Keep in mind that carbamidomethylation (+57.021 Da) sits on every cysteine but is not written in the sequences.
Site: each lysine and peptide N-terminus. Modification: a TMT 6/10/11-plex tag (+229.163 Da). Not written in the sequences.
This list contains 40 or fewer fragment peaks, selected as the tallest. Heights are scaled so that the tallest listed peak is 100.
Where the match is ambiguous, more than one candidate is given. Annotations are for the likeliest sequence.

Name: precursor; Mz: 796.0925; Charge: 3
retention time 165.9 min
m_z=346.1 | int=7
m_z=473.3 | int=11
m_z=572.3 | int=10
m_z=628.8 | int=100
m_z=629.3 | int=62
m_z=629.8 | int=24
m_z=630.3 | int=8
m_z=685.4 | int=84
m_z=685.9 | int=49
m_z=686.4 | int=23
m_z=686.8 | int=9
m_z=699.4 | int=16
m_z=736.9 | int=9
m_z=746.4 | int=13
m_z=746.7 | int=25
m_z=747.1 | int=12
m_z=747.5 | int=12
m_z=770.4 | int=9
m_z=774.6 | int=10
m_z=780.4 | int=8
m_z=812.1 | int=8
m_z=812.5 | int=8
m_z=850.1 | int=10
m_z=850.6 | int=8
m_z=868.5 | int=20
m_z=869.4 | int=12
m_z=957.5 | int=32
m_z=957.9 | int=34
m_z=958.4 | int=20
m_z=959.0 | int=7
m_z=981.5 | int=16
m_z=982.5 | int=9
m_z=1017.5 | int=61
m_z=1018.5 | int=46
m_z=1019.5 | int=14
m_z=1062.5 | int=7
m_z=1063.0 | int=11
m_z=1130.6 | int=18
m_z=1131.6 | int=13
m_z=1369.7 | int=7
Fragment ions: y4 (473.3), y8 (1017.5), y9 +I (1130.6), b5 (699.4), b9^2 (572.3), b10^2 +I (628.8), b11 +I (1369.7), b11^2 (685.4), b15^2 (957.9), b17^2 +PL (1063.0), b6-H2O (780.4), a6 (770.4), y8+i (1018.5), y9+i (1131.6)
Putative peptide: SEPVGVCGQIIPWNFPLLM
Confidence: 90%
Modifications: only the fixed ones | Protein: Aldehyde dehydrogenase 1A1 (ALDH1A1, P48644) | Residues: 157-175 | Protein's organism: Bos taurus | Observed mass: 2385.256 Da | Specificity: one end was not made by the enzyme

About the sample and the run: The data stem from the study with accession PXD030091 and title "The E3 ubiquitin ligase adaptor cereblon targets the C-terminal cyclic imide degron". Species in the dataset: Homo sapiens and Bos taurus. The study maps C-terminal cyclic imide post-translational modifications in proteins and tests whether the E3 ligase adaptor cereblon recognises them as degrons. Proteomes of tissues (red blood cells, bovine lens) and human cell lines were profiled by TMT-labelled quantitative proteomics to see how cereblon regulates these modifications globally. Experimental condition: material: eye lens; extract: tryptic peptides, high-pH reversed-phase fraction; fraction: 4. The digesting enzyme was trypsin. Instrument: Orbitrap Fusion Lumos, CID. MS2 resolution: low (0.5 m/z tolerance).